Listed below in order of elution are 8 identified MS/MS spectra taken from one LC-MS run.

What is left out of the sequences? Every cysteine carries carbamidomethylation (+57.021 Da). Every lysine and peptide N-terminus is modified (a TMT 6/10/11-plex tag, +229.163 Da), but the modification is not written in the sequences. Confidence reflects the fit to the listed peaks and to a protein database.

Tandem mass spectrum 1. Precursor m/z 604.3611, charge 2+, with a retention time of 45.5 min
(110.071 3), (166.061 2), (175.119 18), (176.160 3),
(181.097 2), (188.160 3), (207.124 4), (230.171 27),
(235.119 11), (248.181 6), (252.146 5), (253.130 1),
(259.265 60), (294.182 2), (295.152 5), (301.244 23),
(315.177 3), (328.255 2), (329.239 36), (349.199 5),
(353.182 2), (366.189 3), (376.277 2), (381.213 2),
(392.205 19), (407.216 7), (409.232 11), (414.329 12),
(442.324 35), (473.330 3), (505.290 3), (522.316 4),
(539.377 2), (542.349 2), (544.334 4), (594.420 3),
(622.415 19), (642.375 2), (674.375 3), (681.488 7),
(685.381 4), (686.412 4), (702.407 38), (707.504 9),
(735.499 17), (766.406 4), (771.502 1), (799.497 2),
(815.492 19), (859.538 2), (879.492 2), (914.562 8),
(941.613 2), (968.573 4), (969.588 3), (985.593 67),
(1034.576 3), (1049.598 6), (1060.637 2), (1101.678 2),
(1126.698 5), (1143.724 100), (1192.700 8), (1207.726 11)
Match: VIPM(ox)IPHR - near certain, 99%
Labelled peaks: 702.407 y6-CH4SO, 329.239 b1, 442.324 b2, 230.171 intact tag, 301.244 a1, 815.492 y7-CH4SO, 622.415 b4-CH4SO, 392.205 y3-NH3, 175.119 y1, 735.499 b5-CH4SO, 414.329 a2, 1207.726 parent, 409.232 y3, 295.152 y2-NH3, 522.316 y4, 686.412 b4, 766.406 y6, 110.071 immonium H, 505.290 y4-NH3, 799.497 b5, 879.492 y7, 539.377 b3, 771.502 a5

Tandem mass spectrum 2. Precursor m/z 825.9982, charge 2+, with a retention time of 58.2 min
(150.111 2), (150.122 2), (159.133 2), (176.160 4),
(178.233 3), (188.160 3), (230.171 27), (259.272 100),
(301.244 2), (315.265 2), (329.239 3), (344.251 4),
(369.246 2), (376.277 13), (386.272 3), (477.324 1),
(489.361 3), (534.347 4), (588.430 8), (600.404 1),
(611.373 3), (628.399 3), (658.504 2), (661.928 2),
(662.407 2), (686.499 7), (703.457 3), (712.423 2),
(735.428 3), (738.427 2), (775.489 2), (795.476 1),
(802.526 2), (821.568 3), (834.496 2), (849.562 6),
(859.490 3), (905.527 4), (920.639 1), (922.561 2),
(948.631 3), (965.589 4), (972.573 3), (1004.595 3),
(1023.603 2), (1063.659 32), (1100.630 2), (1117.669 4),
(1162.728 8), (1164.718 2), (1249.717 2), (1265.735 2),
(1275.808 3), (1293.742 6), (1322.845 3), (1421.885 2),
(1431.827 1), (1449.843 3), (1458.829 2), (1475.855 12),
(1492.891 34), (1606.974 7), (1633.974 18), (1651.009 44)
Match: RLETFLQGTK - very likely, 90%
Labelled peaks: 1651.009 parent, 230.171 intact tag, 376.277 y1, 1117.669 b7, 905.527 y6-NH3, 534.347 y3, 628.399 b3, 972.573 b6-NH3, 859.490 b5-NH3, 386.272 b1, 611.373 b3-NH3, 1023.603 y7, 1265.735 y9, 1100.630 b7-NH3, 662.407 y4, 712.423 b4-NH3, 775.489 y5, 922.561 y6, 477.324 y2, 600.404 a3

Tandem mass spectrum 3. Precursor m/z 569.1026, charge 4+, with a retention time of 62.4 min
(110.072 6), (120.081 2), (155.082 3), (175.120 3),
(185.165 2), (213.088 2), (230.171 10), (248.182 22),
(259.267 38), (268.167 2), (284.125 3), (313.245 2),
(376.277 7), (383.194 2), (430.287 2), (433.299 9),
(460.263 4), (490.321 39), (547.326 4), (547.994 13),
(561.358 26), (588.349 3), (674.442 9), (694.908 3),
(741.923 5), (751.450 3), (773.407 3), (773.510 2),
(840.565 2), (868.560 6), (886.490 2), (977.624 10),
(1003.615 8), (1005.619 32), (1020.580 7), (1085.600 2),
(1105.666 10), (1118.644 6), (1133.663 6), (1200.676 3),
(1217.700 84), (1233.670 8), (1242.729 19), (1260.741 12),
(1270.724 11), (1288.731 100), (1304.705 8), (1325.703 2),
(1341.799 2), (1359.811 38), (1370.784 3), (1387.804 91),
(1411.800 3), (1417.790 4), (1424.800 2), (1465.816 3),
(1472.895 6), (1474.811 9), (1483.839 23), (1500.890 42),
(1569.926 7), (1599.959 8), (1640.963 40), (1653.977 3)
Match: RILQQHPDAVLVIAGGK - near certain, 99%
Labelled peaks: 1288.731 b9, 1387.804 b10, 1217.700 b8, 1500.890 b11, 490.321 y3, 1359.811 a10, 1005.619 b6, 561.358 y4, 1260.741 a9, 1270.724 b9-H2O, 977.624 a6, 230.171 intact tag, 433.299 y2, 674.442 y5, 1599.959 b12, 376.277 y1, 1472.895 a11, 110.072 immonium H, 868.560 b5, 1370.784 b10-NH3, 284.125 internal PDA, 694.908 y12-NH3²⁺, 1200.676 b8-NH3, 773.510 y6, 383.194 internal PDAV, 840.565 a5, 213.088 internal PD

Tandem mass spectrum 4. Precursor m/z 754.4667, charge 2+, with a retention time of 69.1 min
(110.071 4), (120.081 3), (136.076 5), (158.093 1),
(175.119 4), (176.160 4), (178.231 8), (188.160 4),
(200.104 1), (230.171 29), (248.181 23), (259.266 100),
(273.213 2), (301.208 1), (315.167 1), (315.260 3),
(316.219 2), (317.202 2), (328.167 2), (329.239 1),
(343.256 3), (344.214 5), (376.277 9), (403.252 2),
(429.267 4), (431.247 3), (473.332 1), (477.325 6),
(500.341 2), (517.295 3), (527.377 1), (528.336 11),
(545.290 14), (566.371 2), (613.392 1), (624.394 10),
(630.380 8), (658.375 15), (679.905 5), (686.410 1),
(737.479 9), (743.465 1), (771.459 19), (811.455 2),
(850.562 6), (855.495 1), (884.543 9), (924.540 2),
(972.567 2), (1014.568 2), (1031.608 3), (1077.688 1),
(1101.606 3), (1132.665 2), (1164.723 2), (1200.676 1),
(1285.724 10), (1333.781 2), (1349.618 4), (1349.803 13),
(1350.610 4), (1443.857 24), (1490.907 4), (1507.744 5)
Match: NSNIIIFTK - near certain, 99%
Labelled peaks: 230.171 intact tag, 771.459 b5, 658.375 b4, 545.290 b3, 624.394 y3, 376.277 y1, 737.479 y4, 884.543 b6, 630.380 a4, 850.562 y5, 477.325 y2, 344.214 b1, 431.247 b2, 120.081 immonium F, 517.295 a3, 1031.608 b7, 403.252 a2, 1164.723 y8, 1132.665 b8, 316.219 a1, 315.167 internal SNI, 743.465 a5, 1077.688 y7

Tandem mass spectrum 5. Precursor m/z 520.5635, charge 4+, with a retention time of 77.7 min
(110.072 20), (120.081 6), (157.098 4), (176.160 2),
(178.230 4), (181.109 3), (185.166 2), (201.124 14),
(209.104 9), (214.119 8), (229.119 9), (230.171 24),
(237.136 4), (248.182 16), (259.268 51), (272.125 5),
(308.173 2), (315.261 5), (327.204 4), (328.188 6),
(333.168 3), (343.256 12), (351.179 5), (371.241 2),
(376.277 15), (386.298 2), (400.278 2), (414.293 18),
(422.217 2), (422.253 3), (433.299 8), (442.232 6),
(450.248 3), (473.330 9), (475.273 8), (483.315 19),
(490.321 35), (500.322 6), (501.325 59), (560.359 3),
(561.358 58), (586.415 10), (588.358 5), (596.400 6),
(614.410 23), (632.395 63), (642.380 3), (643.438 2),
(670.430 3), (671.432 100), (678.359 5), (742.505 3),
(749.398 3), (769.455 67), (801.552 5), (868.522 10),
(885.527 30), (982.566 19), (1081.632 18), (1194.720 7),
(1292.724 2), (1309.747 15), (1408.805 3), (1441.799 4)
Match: LASLGVDLVNVHAAGGK - near certain, 99%
Labelled peaks: 671.432 b5, 769.455 y6, 632.395 y5, 501.325 b3, 561.358 y4, 490.321 y3, 885.527 b7, 230.171 intact tag, 614.410 b4, 110.072 immonium H, 982.566 y8, 483.315 b3-H2O, 1081.632 y9, 414.293 b2, 376.277 y1, 1309.747 y11, 201.124 internal SL, 343.256 b1, 868.522 y7, 586.415 a4, 229.119 internal DL, 473.330 a3, 209.104 internal HA, 214.119 internal VN, 433.299 y2, 1194.720 y10, 328.188 internal VDL, 442.232 internal DLVN, 596.400 b4-H2O, 315.261 a1, 272.125 internal GVD, 351.179 internal NVH, 327.204 internal LVN, 237.136 internal VH, 157.098 internal GV, 450.248 internal VNVH, 1408.805 y12, 181.109 internal HA-CO, 643.438 a5, 1292.724 y11-NH3, 422.217 internal NVHA, 308.173 internal VHA, 386.298 a2

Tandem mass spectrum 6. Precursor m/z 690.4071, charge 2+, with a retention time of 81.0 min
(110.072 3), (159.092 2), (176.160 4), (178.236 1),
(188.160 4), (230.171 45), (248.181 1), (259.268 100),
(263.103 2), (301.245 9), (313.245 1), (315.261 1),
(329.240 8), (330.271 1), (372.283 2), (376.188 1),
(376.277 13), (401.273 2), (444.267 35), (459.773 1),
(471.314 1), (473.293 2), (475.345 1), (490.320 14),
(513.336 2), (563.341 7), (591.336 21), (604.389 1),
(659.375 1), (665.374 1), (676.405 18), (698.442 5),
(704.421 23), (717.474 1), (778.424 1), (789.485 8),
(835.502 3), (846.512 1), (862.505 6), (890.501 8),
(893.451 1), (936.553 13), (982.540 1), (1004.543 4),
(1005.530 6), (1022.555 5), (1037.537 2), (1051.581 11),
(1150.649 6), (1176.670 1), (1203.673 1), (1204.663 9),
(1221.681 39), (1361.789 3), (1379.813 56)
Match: VDFLWNK - near certain, 99%
Labelled peaks: 1379.813 parent, 230.171 intact tag, 444.267 b2, 704.421 b4, 591.336 b3, 676.405 y3, 490.320 y2, 936.553 y5, 376.277 y1, 1051.581 y6, 301.245 a1, 329.240 b1, 789.485 y4, 890.501 b5, 563.341 a3, 862.505 a5, 1004.543 b6, 159.092 immonium W, 473.293 y2-NH3, 659.375 y3-NH3, 376.188 internal DFL

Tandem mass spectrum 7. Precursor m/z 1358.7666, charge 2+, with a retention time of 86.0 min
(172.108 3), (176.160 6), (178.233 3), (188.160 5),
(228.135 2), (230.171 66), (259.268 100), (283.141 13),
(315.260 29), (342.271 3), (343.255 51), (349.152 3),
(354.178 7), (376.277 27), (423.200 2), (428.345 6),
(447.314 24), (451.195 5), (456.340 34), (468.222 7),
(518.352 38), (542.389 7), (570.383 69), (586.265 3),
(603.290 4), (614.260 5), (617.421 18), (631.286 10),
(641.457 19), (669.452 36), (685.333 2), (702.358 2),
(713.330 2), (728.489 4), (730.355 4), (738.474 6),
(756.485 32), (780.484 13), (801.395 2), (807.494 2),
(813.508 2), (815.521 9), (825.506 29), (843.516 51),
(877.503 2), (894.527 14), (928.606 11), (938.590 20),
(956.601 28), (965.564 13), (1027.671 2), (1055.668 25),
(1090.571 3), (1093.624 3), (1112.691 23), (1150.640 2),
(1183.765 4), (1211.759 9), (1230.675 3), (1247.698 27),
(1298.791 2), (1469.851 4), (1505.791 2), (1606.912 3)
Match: IINVSSIVGVSGNPGQANYVAAK - near certain, 99%
Labelled peaks: 570.383 b3, 230.171 intact tag, 343.255 b1, 843.516 b6, 518.352 y3, 669.452 b4, 456.340 b2, 756.485 b5, 825.506 b6-H2O, 315.260 a1, 956.601 b7, 376.277 y1, 1247.698 y10, 1055.668 b8, 447.314 y2, 1112.691 b9, 938.590 b7-H2O, 641.457 a4, 617.421 y4, 894.527 y6, 965.564 y7, 780.484 y5, 283.141 internal PGQ, 928.606 a7, 631.286 internal PGQANY, 1211.759 b10, 815.521 a6, 354.178 internal PGQA, 542.389 a3, 468.222 internal PGQAN, 428.345 a2, 738.474 b5-H2O, 1469.851 b13, 1183.765 a10, 728.489 a5, 1093.624 y8, 1230.675 y10-NH3, 1606.912 b15-NH3, 349.152 internal ANY, 1505.791 y13, 228.135 internal IN, 1150.640 y9, 1298.791 b11, 1027.671 a8, 877.503 y6-NH3

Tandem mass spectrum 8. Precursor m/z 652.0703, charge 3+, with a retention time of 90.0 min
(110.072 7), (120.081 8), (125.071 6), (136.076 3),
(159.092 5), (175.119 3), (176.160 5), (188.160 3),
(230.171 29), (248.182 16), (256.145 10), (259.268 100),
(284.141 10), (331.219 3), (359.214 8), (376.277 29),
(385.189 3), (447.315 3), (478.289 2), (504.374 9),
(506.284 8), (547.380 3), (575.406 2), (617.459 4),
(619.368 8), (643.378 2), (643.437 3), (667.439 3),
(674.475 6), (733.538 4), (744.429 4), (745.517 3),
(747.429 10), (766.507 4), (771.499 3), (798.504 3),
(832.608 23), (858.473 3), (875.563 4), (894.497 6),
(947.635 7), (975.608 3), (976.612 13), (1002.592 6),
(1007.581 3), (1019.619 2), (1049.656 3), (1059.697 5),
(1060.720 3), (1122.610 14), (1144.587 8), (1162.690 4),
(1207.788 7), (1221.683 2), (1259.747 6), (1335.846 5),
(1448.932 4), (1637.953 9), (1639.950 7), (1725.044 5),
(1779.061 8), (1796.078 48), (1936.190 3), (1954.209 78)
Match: EFLQFLDVKK - near certain, 99%
Labelled peaks: 1954.209 parent, 230.171 intact tag, 376.277 y1, 832.608 y3, 1122.610 b7, 747.429 b4, 506.284 b2, 619.368 b3, 120.081 immonium F, 359.214 b1, 947.635 y4, 1207.788 y6, 894.497 b5, 1335.846 y7, 1448.932 y8, 733.538 y2, 331.219 a1, 1060.720 y5, 798.504 y9²⁺, 1007.581 b6, 478.289 a2, 1221.683 b8

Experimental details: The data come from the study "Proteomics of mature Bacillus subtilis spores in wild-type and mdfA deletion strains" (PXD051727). The specimen is from Bacillus subtilis PY79. Sample details: strain: PY79; material: mature spores; extract: high pH reversed-phase peptide fraction; fraction: 7. Peptides were generated by digestion with trypsin. The data come from Orbitrap Fusion.